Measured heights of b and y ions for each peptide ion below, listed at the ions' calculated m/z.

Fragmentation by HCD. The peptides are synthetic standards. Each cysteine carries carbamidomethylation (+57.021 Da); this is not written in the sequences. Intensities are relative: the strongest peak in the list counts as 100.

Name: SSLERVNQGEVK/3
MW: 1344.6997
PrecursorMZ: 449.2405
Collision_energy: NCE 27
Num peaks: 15
147.11 6 y1
175.07 14 b2
246.18 11 y2
375.22 1 y3
432.25 4 y4
457.74 1 b8++
465.26 7 y8++
529.78 43 y9++
560.30 3 y5
573.30 2 b5
586.33 100 y10++
629.84 33 y11++
672.37 4 b6
674.35 2 y6
773.42 1 y7

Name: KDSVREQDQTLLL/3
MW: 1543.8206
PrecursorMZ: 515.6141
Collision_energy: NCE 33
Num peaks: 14
132.10 73 y1
244.13 7 b2
245.19 40 y2
331.16 1 b3
422.22 3 b7++
479.73 18 b8++
543.76 36 b9++
594.29 100 b10++
650.83 59 b11++
707.37 8 b12++
958.46 7 b8
1086.52 4 b9
1187.57 4 b10
1300.65 1 b11

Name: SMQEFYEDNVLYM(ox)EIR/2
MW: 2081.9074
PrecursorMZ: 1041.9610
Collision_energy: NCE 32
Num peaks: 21
175.12 44 y1
219.08 40 b2
288.20 46 y2
347.14 74 b3
417.25 39 y3
476.18 85 b4
564.28 54 y4
623.25 30 b5
727.34 100 y5
786.31 13 b6
840.43 95 y6
939.50 21 y7
1030.38 3 b8
1053.54 40 y8
1144.43 3 b9
1168.57 54 y9
1243.49 10 b10
1297.61 65 y10
1460.67 52 y11
1607.74 22 y12
1736.78 6 y13

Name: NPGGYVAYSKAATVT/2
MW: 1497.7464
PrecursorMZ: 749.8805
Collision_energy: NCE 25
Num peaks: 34
120.07 7 y1
212.10 50 b2
219.13 31 y2
269.12 12 b3
320.18 12 y3
326.15 30 b4
391.22 5 y4
462.26 2 y5
489.21 51 b5
519.26 2 b10++
554.77 10 b11++
588.28 64 b6
590.29 10 b12++
590.35 8 y6
615.82 1 y12++
640.82 43 b13++
644.33 2 y13++
659.31 44 b7
677.38 33 y7
690.35 52 b14++
692.86 100 y14++
822.38 26 b8
840.45 44 y8
909.41 9 b9
911.48 69 y9
1010.55 36 y10
1037.51 6 b10
1108.54 7 b11
1173.61 13 y11
1179.58 20 b12
1230.64 15 y12
1280.63 17 b13
1287.66 10 y13
1379.70 2 b14

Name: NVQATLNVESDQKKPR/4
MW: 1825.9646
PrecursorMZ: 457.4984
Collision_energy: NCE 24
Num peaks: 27
175.12 3 y1
214.12 18 b2
272.17 8 y2
328.71 4 y5++
342.18 9 b3
362.87 8 y9+++
386.23 4 y6++
400.27 4 y3
400.88 7 y10+++
413.21 10 b4
429.74 51 y7++
438.58 6 y11+++
472.26 3 y12+++
494.26 100 y8++
495.94 3 y13+++
514.26 22 b5
538.63 12 y14+++
543.80 65 y9++
571.65 3 y15+++
600.82 93 y10++
627.35 5 b6
656.42 2 y5
707.89 9 y12++
714.36 2 b13++
741.39 10 b7
858.48 2 y7
987.52 2 y8

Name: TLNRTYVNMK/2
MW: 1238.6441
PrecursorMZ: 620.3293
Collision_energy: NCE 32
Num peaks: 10
147.11 100 y1
215.14 11 b2
278.15 29 y2
392.20 14 y3
481.76 11 b8++
547.28 12 b9++
749.39 14 b6
848.46 36 b7
962.51 61 b8
1093.55 24 b9

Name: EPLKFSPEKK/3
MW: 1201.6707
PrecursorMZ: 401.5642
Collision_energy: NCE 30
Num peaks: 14
138.11 4 y2++
147.11 37 y1
227.10 21 b2
251.16 40 y4++
275.21 43 y2
294.67 8 y5++
368.21 7 y6++
404.25 12 y3
432.25 18 y7++
488.79 8 y8++
501.30 100 y4
528.79 7 b9++
588.34 16 y5
735.40 14 y6

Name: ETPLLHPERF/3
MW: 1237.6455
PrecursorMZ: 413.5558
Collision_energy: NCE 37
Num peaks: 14
166.09 4 y1
226.12 1 y3++
231.10 1 b2
274.64 13 y4++
322.19 9 y2
343.17 22 y5++
399.72 3 y6++
451.23 11 y3
456.26 4 y7++
504.78 3 y8++
548.28 100 y4
685.34 29 y5
798.43 18 y6
911.51 6 y7

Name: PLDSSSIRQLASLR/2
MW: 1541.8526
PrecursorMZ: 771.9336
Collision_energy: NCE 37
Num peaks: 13
175.12 58 y1
211.14 20 b2
326.17 16 b3
375.24 6 y3
413.20 4 b4
446.27 8 y4
559.36 5 y5
609.35 100 y11++
666.87 6 y12++
687.41 11 y6
856.45 5 b8
984.51 4 b9
1368.75 7 b13

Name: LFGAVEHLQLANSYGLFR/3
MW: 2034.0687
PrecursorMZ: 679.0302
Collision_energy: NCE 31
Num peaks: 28
175.12 29 y1
261.16 42 b2
318.18 19 b3
322.19 10 y2
389.22 3 b4
435.27 5 y3
492.29 40 y4
498.27 9 b9++
655.36 29 y5
709.88 30 y12++
742.39 37 y6
754.39 14 b7
774.40 13 y13++
823.94 12 y14++
856.43 52 y7
859.45 11 y15++
867.47 7 b8
887.97 100 y16++
927.47 52 y8
961.50 39 y17++
995.53 19 b9
1040.55 38 y9
1108.61 7 b10
1168.61 51 y10
1179.65 4 b11
1281.69 30 y11
1418.75 9 y12
1547.80 4 y13

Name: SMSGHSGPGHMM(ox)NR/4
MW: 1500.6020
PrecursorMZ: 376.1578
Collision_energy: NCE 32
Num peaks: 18
175.12 52 y1
219.08 22 b2
289.16 32 y2
352.65 35 y5++
380.50 42 y10+++
381.16 30 y6++
399.51 12 y11+++
428.52 17 y12+++
429.69 44 y7++
436.20 72 y3
458.20 43 y8++
501.72 64 y9++
567.24 100 y4
570.25 9 y10++
704.30 12 y5
761.32 14 y6
858.37 10 y7
1002.42 9 y9

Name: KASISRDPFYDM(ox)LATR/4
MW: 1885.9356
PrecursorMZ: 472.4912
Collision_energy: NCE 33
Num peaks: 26
174.11 1 y3++
175.12 33 y1
200.14 5 b2
230.65 2 y4++
276.17 31 y2
287.17 1 b3
304.17 4 y5++
347.20 100 y3
361.68 1 y6++
379.71 10 b7++
400.26 2 b4
428.24 7 b8++
460.29 57 y4
476.56 1 b12+++
501.77 50 b9++
563.28 1 y14+++
583.30 17 b10++
607.32 19 y5
640.82 57 b11++
700.84 1 y11++
714.33 9 b12++
722.35 4 y6
758.42 7 b7
885.41 1 y7
1002.54 2 b9
1280.63 1 b11